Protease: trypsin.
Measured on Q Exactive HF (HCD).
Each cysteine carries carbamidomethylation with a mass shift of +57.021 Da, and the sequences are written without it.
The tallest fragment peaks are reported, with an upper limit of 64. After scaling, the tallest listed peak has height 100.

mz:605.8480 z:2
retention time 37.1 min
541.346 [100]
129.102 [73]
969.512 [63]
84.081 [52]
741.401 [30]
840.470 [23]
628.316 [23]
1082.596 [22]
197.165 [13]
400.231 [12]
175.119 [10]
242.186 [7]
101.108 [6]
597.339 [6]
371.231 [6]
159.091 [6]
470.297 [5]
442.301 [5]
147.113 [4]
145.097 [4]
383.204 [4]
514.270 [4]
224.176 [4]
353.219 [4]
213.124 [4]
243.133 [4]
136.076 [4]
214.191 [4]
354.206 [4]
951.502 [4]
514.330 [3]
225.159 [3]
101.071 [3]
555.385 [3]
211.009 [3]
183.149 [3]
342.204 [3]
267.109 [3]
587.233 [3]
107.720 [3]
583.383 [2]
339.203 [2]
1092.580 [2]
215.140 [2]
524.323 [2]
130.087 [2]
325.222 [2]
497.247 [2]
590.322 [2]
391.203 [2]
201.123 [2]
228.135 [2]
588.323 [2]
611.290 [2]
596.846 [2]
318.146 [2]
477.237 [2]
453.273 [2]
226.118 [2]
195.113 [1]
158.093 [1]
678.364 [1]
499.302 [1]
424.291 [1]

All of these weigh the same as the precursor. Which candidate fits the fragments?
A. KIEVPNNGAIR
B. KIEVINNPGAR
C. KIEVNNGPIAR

The answer is B, KIEVINNPGAR. Matched fragment ions of the b and y series: 8 for A, 12 for B and 8 for C.

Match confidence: confident, 99%
Interpreted peaks:
- y1, 175.119
- y4, 400.231
- y5, 514.270
- y6, 628.316
- y7, 741.401
- y8, 840.470
- y9, 969.512
- y10, 1082.596
- b2, 242.186
- b3, 371.231
- b4, 470.297
- b5, 583.383
- y1-NH3, 158.093
- y4-NH3, 383.204
- y5-NH3, 497.247
- y6-NH3, 611.290
- y9-H2O, 951.502
- b2-H2O, 224.176
- b2-NH3, 225.159
- b3-H2O, 353.219
- b3-NH3, 354.206
- b4-NH3, 453.273
- a1, 101.108
- a2, 214.191
- a4, 442.301
- a5, 555.385
- prec-H2O 2+, 596.846
- prec-NH3 2+, 597.339
- int IE-CO, 215.140
- int PGA, 226.118
- int IN, 228.135
- int IE, 243.133
- int IEV, 342.204
- K-NH3 immonium, 84.081